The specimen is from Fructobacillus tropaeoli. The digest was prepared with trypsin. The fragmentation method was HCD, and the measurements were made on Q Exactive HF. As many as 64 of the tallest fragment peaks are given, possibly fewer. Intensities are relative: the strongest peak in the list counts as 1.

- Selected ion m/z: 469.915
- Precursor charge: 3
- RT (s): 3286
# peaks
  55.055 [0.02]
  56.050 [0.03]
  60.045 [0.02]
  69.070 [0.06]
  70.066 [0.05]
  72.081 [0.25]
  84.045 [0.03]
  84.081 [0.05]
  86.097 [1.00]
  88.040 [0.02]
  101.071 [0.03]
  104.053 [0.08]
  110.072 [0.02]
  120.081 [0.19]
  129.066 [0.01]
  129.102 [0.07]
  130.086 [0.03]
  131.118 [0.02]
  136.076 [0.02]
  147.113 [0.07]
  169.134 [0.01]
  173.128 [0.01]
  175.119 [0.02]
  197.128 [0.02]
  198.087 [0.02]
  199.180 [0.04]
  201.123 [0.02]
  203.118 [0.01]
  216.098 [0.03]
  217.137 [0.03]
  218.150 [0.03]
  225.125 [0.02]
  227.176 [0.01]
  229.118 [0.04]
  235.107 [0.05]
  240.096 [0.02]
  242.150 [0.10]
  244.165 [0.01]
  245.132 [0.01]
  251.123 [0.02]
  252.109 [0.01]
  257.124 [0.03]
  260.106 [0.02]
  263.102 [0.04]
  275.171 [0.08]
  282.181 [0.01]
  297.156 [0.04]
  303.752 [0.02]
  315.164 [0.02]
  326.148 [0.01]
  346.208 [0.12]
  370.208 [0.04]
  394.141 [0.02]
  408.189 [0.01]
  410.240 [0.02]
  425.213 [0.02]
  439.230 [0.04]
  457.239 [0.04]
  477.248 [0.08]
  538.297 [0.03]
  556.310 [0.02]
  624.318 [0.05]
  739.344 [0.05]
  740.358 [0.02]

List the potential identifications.
#1 IQQSVIDFMAGAK [99%]

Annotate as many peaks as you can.
60.045: Imm-S
72.081: Imm-V
84.045: Imm-Q-NH3
84.081: Imm-K-NH3
86.097: Imm-L/I
88.040: Imm-D
101.071: Imm-Q
104.053: Imm-M
120.081: Imm-F
129.066: internal AG
129.102: y1-H2O
130.086: y1-NH3
147.113: y1
198.087: internal QS-H2O
201.123: y2-NH3
216.098: internal QS
218.150: y2
225.125: b2-NH3
229.118: internal ID
235.107: internal DF-CO
242.150: b2
257.124: internal QQ
260.106: internal MAG
263.102: internal DF
275.171: y3
297.156: internal QSV-H2O
315.164: internal QSV
346.208: y4
370.208: b3
394.141: internal DFM
439.230: b4-H2O
457.239: b4
477.248: y5
538.297: b5-H2O
556.310: b5
624.318: y6
739.344: y7

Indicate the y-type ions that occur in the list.
y1, y2, y3, y4, y5, y6 and y7.

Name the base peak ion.
Ion Imm-L/I is the peak at m/z 86.097: the immonium ion of leucine or isoleucine.

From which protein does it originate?
LAS superfamily (LdcB) (R53137_KAKDMLNK_00925, A0ABN9YSX0), residues 90 to 102 (other genes whose proteins hold it: 1).